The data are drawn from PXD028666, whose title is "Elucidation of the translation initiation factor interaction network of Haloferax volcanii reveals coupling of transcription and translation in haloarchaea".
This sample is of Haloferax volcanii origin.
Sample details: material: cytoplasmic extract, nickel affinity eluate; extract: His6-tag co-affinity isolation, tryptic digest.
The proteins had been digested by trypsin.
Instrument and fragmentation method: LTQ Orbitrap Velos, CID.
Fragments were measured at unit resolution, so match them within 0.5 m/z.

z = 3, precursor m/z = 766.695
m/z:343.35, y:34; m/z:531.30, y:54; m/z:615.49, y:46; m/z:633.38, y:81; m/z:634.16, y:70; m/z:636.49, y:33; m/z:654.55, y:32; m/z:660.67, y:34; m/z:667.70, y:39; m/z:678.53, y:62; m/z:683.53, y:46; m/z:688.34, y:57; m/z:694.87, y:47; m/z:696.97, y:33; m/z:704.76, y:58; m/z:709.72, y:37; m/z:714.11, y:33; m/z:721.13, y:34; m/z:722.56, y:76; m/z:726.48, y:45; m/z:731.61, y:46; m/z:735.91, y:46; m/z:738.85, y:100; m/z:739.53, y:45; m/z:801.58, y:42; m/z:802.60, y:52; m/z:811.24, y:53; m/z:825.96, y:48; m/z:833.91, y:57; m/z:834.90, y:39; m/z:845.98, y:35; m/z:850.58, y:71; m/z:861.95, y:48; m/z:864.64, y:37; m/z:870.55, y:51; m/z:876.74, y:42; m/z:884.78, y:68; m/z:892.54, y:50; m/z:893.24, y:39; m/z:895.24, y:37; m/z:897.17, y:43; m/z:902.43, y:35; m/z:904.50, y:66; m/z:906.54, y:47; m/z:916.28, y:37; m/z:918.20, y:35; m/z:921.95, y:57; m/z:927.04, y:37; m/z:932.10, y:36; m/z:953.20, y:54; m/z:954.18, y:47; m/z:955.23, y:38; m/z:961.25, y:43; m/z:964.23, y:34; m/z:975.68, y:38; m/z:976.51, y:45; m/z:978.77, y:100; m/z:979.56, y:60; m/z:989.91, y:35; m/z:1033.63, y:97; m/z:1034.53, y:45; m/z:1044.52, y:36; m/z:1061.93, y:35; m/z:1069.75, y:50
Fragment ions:
y3 343.35
y5 531.30
b11^2 615.49
y11^2 633.38
y6 678.53
b12^2 696.97
b14^2 811.24
b15^2 884.78
y8 906.54
b17^2 978.77
b9 1033.63
b9 M+1 1034.53
y9 1069.75
Top hit: GDTDRM[+15.9949]LDLPVYDLM[+15.9949]TSPAR
ID confidence: fairly confident, 90%
Theoretical neutral mass: 2297.0668 Da | Bonds covered: 6 of 19 | Observed mass: 2297.063 Da | Order taken from the database: G1-L9, P10-V11, D13-L14, T16-S17, P18-R20